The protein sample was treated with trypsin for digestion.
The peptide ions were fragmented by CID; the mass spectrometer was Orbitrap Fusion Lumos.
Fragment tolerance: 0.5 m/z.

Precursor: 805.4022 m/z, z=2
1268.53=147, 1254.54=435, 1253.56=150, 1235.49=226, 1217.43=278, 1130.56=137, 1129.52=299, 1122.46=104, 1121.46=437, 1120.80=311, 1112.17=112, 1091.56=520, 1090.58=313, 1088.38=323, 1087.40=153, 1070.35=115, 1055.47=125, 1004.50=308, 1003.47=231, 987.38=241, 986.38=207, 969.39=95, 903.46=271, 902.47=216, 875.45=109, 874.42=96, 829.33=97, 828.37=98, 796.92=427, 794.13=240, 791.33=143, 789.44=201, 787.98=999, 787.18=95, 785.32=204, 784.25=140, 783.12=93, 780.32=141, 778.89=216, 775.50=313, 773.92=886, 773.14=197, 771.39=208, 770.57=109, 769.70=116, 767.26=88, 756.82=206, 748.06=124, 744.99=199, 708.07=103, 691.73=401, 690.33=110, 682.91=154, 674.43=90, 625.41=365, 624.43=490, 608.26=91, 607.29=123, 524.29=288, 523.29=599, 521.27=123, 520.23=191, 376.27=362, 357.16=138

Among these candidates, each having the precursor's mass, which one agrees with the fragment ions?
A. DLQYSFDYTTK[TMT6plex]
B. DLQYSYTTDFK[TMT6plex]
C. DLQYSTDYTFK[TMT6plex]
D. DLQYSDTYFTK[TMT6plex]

(C)
b and y ions with a match: 9 for A, 12 for B, 16 for C and 12 for D.

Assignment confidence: confident
Ions assigned:
| m/z | ion |
|---|---|
| 357.16 | b3 |
| 376.27 | y1 |
| 520.23 | b4 |
| 523.29 | y2 |
| 607.29 | b5 |
| 624.43 | y3 |
| 690.33 | b6-18 |
| 691.73 | y9^2+ |
| 748.06 | y10^2+ |
| 902.47 | y5 |
| 969.39 | b8-17 |
| 986.38 | b8 |
| 1003.47 | y6 |
| 1070.35 | b9-17 |
| 1087.40 | b9 |
| 1090.58 | y7 |
| 1217.43 | b10-17 |
| 1253.56 | y8 |